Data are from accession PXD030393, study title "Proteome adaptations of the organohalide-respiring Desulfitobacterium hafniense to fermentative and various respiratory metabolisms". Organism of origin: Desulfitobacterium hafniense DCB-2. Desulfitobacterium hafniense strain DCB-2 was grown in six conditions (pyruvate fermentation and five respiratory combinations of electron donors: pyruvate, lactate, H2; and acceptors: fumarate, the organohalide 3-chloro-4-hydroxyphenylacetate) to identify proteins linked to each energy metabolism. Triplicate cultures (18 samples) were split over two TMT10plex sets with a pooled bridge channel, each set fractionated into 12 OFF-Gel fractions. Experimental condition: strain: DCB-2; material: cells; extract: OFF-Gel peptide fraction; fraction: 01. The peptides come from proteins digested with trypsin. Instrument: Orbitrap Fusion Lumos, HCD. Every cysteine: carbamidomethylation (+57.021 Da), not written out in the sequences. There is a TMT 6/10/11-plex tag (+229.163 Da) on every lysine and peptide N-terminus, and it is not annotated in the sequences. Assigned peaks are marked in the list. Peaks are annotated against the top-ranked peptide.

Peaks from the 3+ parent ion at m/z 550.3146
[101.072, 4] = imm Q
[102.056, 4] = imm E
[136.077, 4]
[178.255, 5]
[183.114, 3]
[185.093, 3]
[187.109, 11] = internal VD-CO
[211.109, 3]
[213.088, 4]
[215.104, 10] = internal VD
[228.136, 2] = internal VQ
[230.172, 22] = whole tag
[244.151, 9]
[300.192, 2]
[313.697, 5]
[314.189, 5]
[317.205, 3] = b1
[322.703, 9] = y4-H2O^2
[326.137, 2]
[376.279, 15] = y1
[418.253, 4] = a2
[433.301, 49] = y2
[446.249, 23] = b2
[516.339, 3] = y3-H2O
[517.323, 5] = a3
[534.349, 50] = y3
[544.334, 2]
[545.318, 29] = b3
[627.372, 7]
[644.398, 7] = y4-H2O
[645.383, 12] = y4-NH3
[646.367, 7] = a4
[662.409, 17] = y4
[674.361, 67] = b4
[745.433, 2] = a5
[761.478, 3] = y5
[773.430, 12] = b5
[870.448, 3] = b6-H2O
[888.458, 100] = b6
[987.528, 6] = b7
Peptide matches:
- SEVEVDVQTGK: 99%
Monoisotopic mass: 1647.9085 Da
Mass error: +8.2 ppm
Matched intensity: 90%
Bond coverage: 10 of 10
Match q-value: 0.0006
From protein: Aldehyde oxidase and xanthine dehydrogenase molybdopterin binding (Dhaf_3146, B8G1B6)
Specificity: one end was not made by the enzyme
Residues the ladder does not order: none